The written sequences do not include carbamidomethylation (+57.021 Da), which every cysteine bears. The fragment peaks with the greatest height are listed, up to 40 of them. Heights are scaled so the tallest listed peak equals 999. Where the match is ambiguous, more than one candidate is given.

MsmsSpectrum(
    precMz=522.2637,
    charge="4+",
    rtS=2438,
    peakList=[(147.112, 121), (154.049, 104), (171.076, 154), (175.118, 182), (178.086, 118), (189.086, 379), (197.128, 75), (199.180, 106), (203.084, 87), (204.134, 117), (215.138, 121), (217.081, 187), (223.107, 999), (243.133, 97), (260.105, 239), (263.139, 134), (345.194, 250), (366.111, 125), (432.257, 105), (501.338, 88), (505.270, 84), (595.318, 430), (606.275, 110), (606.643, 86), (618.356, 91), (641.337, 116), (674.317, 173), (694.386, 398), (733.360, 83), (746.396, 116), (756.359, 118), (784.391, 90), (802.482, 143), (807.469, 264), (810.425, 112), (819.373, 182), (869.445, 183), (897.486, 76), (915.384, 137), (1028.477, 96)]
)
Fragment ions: y1 175.118 | y3 432.257 | y4 595.318 | y5 694.386 | y6 807.469 | y12 2+ 746.396 | y13 2+ 810.425 | a2 223.107
Interpretation: SYNTQGRDNELLVYKER at M+1 - 0.90
Modifications: none
Elemental formula: C89H141N27O31
Intensity explained: 38%
Precursor neutral mass: 2085.026 Da (M+1 peak)
Order not fixed by the main ion series: S1-T4, G6-L11, K15-E16

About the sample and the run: Sample organism: Homo sapiens. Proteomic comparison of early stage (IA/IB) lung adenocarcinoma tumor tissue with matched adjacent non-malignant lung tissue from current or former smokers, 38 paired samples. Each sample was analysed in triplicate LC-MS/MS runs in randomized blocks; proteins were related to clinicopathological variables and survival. Experimental condition: material: lung tissue; clinical group: adjacent non-malignant lung tissue; method: nanoLC-MS/MS, Q Exactive Plus, data-dependent, label-free. Fragmentation method: HCD.